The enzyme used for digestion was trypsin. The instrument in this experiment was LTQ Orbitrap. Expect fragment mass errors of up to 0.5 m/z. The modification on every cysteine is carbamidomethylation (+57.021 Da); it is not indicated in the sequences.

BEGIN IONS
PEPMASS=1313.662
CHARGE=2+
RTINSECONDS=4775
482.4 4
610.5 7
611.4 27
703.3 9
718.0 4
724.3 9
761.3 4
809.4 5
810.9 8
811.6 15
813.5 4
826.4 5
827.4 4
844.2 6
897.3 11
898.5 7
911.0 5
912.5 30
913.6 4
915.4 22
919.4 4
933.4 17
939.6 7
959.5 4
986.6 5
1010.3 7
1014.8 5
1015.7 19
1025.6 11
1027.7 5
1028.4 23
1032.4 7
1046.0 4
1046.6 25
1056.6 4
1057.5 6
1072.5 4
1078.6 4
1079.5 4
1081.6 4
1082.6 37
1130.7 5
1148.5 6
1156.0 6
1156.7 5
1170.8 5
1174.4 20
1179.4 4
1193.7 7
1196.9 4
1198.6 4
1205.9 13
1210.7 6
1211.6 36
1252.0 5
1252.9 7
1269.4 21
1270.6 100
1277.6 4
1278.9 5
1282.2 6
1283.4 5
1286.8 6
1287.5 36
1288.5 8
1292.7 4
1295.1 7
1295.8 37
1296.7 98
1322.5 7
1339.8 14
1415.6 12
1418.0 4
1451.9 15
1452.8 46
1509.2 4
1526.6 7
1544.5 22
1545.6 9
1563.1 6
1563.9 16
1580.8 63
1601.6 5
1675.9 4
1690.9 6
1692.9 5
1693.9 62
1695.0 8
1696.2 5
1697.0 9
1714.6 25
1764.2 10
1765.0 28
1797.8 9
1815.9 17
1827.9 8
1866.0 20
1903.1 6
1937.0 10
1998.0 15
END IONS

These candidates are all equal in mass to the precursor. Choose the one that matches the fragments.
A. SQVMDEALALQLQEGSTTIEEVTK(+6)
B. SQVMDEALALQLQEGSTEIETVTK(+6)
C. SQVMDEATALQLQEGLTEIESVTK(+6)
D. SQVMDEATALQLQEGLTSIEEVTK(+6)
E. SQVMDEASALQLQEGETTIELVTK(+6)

D.

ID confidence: 99%
Identified fragments: 611.4 (y5), 724.3 (y6), 761.3 (b7), 811.6 (y7), 912.5 (y8), 913.6 (y8 M+1), 915.4 (b9-18), 933.4 (b9), 1025.6 (y9), 1028.4 (b10-18), 1046.6 (b10), 1082.6 (y10), 1174.4 (b11), 1193.7 (y11-18), 1205.9 (y22(2+)), 1211.6 (y11), 1270.6 (y23(2+) or b12-17), 1287.5 (b12), 1288.5 (b12 M+1), 1339.8 (y12), 1415.6 (b13), 1452.8 (y13), 1526.6 (b14-18), 1580.8 (y14), 1601.6 (b15), 1675.9 (y15-18), 1693.9 (y15), 1695.0 (y15 M+1), 1765.0 (y16), 1797.8 (b17-18), 1815.9 (b17), 1866.0 (y17), 1937.0 (y18), 1998.0 (b19-18)